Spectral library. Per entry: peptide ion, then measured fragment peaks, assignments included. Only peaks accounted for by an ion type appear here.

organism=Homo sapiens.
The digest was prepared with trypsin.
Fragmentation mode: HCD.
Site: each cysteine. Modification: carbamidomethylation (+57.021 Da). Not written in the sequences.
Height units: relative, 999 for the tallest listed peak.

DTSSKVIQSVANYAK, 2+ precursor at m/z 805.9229
101.07 269 imm(Q)
129.10 999 y1-H2O+
130.09 112 y1-NH3+
136.08 322 imm(Y)
147.11 386 y1+
217.08 102 b2+
218.15 323 y2+
286.10 125 b3-H2O+
373.14 251 b4-H2O+
381.21 306 y3+
495.26 132 y4+
519.24 106 b5+
566.29 386 y5+
600.30 343 b6-H2O+
618.31 701 b6+
697.88 119 y13++
731.40 327 b7+
748.41 543 y14++
752.40 588 y7+
796.92 839 p-H2O++
859.45 117 b8+
880.45 584 y8+
993.53 983 y9+
1092.61 845 y10+
1230.63 118 b12+
1464.72 109 b14+
Certainty: near certain

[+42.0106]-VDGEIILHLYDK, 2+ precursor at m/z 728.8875
129.10 48 y1-H2O+
130.09 19 y1-NH3+
147.11 57 y1+
187.07 404 internal GE
199.18 18 internal II-CO
227.18 20 internal II
229.12 83 a2+
257.12 290 b2+
296.13 56 b3-H2O+
300.16 64 internal GEI
314.14 575 b3+
425.17 113 b4-H2O+
443.18 999 b4+
538.26 50 b5-H2O+
556.27 360 b5+
589.32 331 b10-H2O++
669.35 131 b6+
901.50 596 b8-H2O+
1014.59 300 b9-H2O+
1200.66 39 y10+
Certainty: very likely

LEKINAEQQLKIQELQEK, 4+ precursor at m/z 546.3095
101.07 191 imm(Q)
102.06 300 imm(E)
129.10 999 y1-H2O+
130.09 177 y1-NH3+
147.11 266 y1+
177.11 93 b3-H2O++
215.14 370 a2+
243.13 92 b2+
371.23 289 b3+
517.30 88 y4+
564.84 78 y9++
619.86 218 y10-H2O++
620.36 313 y10-NH3++
628.86 84 y10++
646.34 80 y5+
647.36 309 y16+++
683.89 220 y11-H2O++
684.38 684 y11-NH3++
690.38 457 y17+++
692.89 249 y11++
774.40 209 y6+
792.94 81 y13++
849.96 87 y14++
850.46 144 y14++ isotope
887.48 184 y7+
Certainty: near certain

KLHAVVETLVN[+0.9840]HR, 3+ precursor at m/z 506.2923
110.07 59 imm(H)
143.12 14 internal AV-CO
156.59 14 y2++
157.11 20 y1-H2O+
158.09 12 y1-NH3+
171.11 12 internal AV
175.12 167 y1+
187.14 61 internal TL-CO
201.12 18 internal VE-CO
209.10 59 internal HA
215.14 22 internal TL
229.12 30 internal VE
242.19 17 b2+
251.15 23 internal LH
263.64 13 y4++
275.18 12 b5++
294.17 85 y2-H2O+
308.17 34 internal HAV
312.18 999 y2+
322.19 22 internal LHA
324.71 15 b6++
330.17 11 internal VET
361.23 23 b3-H2O+
379.24 24 b3+
389.23 12 b7++
407.24 22 internal HAVV
409.20 28 y3-H2O+
421.26 16 internal LHAV
427.21 148 y3+
430.75 18 b8-H2O++
431.25 19 b8-NH3++
433.26 11 b4-NH3+
439.76 17 b8++
450.29 26 b4+
508.26 21 y4-H2O+
521.36 15 a5+
526.27 138 y4+
532.33 21 b5-NH3+
549.35 70 b5+
620.42 13 a6+
639.36 34 y5+
648.42 37 b6+
740.41 29 y6+
749.47 11 a7+
777.46 31 b7+
860.50 35 b8-H2O+
878.51 39 b8+
991.59 19 b9+
Certainty: near certain

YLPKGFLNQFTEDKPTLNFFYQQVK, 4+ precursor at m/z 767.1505
101.07 105 imm(Q)
120.08 734 imm(F)
129.10 296 y1-H2O+
136.08 632 imm(Y)
147.11 120 y1+
226.16 135 internal PK
244.13 110 internal DK
246.18 75 y2+
249.16 999 a2+
277.15 391 b2+
374.24 58 y3+
406.72 59 y6++
502.30 151 b4+
531.29 59 b9++
665.36 370 y5+
692.87 61 y11++
756.91 58 y12++
757.42 71 y12++ isotope
812.43 293 y6+
814.43 103 y13++
819.47 61 b7+
870.45 89 y14-NH3++
878.94 81 y14++
916.48 85 b8-NH3+
929.48 365 y15++
933.51 101 b8+
959.50 130 y7+
1003.01 149 y16++
1054.04 54 b18++
1054.54 125 b18++ isotope
1061.57 104 b9+
1073.54 101 y8+
1282.64 53 b21++
1384.73 231 y11+
Certainty: near certain

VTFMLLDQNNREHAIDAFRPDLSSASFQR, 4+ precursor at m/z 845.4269
120.08 380 imm(F)
173.13 269 a2+
175.12 66 y1+
183.11 90 b2-H2O+
201.12 233 b2+
209.10 227 internal HA
217.14 101 internal ML-CO
221.13 79 internal TF-CO
245.13 70 internal ML
249.12 91 internal TF
251.12 84 internal FM-CO
279.12 93 internal FM
330.18 405 b3-H2O+
348.20 151 b3+
380.17 91 internal TFM
392.20 63 internal FML
479.23 89 b4+
493.25 78 internal TFML
592.32 69 b5+
741.38 375 y13++
798.90 84 y14++
799.90 110 b13++
811.07 74 y21+++
841.18 64 p-NH3++++
841.43 142 p-NH3++++ isotope
841.67 105 p-NH3++++ 2nd isotope
853.76 303 y22+++
890.95 197 y16++
892.10 444 y23+++
892.44 795 y23+++ isotope
895.47 212 y8+
929.80 674 y24+++
967.50 604 y25+++
1011.18 377 y26+++
1011.51 831 y26+++ isotope
1060.20 469 y27+++
1060.53 999 y27+++ isotope
1093.88 131 y28+++
1094.21 329 y28+++ isotope
1107.55 79 y10+
Certainty: near certain